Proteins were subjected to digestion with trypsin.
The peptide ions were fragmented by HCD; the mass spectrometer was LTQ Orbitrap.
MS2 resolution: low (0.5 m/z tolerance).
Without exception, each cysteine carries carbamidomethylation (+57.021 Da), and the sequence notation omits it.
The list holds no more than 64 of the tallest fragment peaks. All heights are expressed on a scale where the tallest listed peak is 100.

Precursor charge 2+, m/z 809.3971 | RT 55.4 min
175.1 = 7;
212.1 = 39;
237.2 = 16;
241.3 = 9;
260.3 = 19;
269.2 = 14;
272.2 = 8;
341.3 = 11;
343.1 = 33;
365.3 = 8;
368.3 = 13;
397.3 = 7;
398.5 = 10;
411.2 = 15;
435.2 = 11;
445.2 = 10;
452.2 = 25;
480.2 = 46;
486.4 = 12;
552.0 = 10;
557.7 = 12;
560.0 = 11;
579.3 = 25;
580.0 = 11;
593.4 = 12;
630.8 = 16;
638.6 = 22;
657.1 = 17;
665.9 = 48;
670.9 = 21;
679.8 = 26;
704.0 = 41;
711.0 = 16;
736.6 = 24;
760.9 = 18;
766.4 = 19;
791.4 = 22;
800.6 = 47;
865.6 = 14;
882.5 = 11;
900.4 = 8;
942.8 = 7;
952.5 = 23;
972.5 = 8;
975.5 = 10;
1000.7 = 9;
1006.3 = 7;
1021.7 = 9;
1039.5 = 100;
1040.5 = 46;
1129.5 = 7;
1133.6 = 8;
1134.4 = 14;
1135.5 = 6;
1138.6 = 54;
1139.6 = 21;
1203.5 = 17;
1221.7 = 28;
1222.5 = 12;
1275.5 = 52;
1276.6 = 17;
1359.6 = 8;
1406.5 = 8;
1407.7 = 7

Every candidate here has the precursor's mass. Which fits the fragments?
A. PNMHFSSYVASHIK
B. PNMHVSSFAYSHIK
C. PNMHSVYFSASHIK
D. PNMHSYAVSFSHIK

Candidate B.

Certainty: 99%
Fragment matches:
m/z 260.3: y2
m/z 397.3: y3
m/z 865.6: y7
m/z 952.5: y8
m/z 1039.5: y9
m/z 1138.6: y10
m/z 1275.5: y11
m/z 638.6: y11++
m/z 704.0: y12++
m/z 760.9: y13++
m/z 212.1: b2
m/z 343.1: b3
m/z 480.2: b4
m/z 579.3: b5
m/z 900.4: b8
m/z 486.4: b9++
m/z 1134.4: b10
m/z 1221.7: b11
m/z 679.8: b12++
m/z 736.6: b13++
m/z 1203.5: b11-H2O
m/z 452.2: a4
m/z 800.6: parent-H2O++
m/z 1040.5: y9 isotope
m/z 1135.5: b10 isotope
m/z 1139.6: y10 isotope
m/z 1222.5: b11 isotope
m/z 1276.6: y11 isotope